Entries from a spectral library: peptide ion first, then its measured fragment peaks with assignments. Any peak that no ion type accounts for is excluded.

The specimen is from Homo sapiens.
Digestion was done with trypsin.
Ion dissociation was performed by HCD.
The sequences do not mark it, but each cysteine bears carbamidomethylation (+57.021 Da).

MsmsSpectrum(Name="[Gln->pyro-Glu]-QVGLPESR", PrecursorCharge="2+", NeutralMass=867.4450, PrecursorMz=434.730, peakList=[(175.12,2,"y1"),(183.11,2,"a2"),(211.11,3,"b2"),(227.10,1,"int PE"),(240.13,2,"a3"),(244.63,1,"y4++"),(245.13,1,"y2-NH3"),(262.15,23,"y2"),(268.13,1,"b3"),(353.22,15,"a4"),(381.21,3,"b4"),(391.19,3,"y3"),(470.24,2,"y4-H2O"),(471.22,2,"y4-NH3"),(488.25,100,"y4")])
Confidence in the match: 99%

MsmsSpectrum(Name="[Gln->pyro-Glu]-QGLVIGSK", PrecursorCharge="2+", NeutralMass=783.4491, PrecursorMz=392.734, peakList=[(129.10,16,"y1-H2O"),(130.09,10,"y1-NH3"),(145.06,1,"int GS"),(147.11,21,"y1"),(169.06,5,"b2"),(171.11,3,"int GL"),(185.17,13,"int LV-CO"),(213.16,4,"int LV"),(216.14,5,"y2-H2O"),(234.15,16,"y2"),(254.15,11,"a3"),(258.15,1,"int IGS"),(273.16,7,"y3-H2O"),(282.15,9,"b3"),(291.17,100,"y3"),(353.22,47,"a4"),(381.22,22,"b4"),(386.24,6,"y4-H2O"),(404.25,100,"y4"),(485.32,1,"y5-H2O"),(503.32,29,"y5"),(616.41,2,"y6")])
Confidence in the match: 99%